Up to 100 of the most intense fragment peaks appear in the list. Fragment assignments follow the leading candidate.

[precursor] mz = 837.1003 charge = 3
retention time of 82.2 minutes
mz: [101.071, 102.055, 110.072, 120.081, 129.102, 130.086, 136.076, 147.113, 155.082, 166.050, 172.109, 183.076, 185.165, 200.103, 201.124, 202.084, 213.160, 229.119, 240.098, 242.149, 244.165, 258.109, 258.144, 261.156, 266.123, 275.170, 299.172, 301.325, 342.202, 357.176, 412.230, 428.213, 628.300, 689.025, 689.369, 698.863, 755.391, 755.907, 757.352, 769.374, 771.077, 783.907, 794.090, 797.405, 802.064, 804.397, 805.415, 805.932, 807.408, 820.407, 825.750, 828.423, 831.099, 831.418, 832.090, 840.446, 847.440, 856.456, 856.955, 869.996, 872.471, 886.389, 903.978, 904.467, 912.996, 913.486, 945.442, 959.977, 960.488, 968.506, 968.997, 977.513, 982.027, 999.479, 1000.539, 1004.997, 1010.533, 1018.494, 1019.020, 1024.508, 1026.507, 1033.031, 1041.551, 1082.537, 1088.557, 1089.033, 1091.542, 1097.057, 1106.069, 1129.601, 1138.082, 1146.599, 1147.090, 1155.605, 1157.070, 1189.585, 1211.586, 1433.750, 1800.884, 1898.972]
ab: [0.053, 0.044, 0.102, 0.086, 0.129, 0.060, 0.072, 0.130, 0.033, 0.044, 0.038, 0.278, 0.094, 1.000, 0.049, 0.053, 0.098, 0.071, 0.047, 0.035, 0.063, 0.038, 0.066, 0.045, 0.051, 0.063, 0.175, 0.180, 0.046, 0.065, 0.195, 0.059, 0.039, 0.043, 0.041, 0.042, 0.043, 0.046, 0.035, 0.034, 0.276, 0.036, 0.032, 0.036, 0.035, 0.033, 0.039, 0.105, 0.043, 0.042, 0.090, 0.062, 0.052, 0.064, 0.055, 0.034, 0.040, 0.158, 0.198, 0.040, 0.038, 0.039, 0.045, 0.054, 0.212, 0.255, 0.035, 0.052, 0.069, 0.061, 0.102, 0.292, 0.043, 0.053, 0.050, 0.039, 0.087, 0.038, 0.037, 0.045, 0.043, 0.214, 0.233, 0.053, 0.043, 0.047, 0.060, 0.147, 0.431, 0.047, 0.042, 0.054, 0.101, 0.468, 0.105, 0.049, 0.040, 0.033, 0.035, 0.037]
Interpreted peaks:
ion	m/z
y1 +K	147.113
y2 +Q	275.170
y3 +H	412.230
y5 +TD	628.300
y6 +E	757.352
y7 +E	886.389
y8 +L	999.479
y11(2+) +RLQ	698.863
y12(2+) +L	755.391
y13(2+) +T	805.932
y14(2+) +T	856.456
y15(2+) +L	912.996
y16(2+) +E	977.513
y17(2+) +Q	1041.551
y18(2+) +E	1106.069
y19(2+) +V	1155.605
b2 +AQ	200.103
b3 +V	299.172
b4 +E	428.213
b13(2+)	755.907
y1-H2O	129.102
y1-NH3	130.086
y2-NH3	258.144
y13-NH3(2+)	797.405
y14-H2O(2+)	847.440
y15-H2O(2+)	903.978
y15-NH3(2+)	904.467
y16-H2O(2+)	968.506
y16-NH3(2+)	968.997
y17-NH3(2+)	1033.031
y18-H2O(2+)	1097.057
y19-H2O(2+)	1146.599
y19-NH3(2+)	1147.090
b2-NH3	183.076
a2	172.109
p-H2O(3+)	831.099
p-NH3(3+)	831.418
int(VE-CO)	201.124
int(VE)	229.119
int(EQ-H2O)	240.098
int(LQ)	242.149
int(EQ)	258.109
int(HQ)	266.123
int(QVE)	357.176
Q immonium	101.071
E immonium	102.055
H immonium	110.072
y14(2+) 13C	856.955
Best hit: AQVEQELTTLRLQLEETDHQK
Certainty: 99%
Modified residues: none | Cleavages seen: 16 of 20 | Protein match: Plectin (Plec, Q9QXS1) | Location: 2327-2347 | Protein's organism: Mus musculus | Order not fixed by the main ion series: A1-Q2, R11-Q13, T17-D18

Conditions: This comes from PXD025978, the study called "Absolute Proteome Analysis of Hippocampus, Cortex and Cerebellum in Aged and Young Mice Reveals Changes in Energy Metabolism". Taxon: Mus musculus. Recorded for this sample: strain: C57BL/10J; extract: SDS lysate, MED FASP LysC and trypsin digest. Protein digestion was performed with trypsin. Instrument = Q Exactive HF; fragmentation = HCD.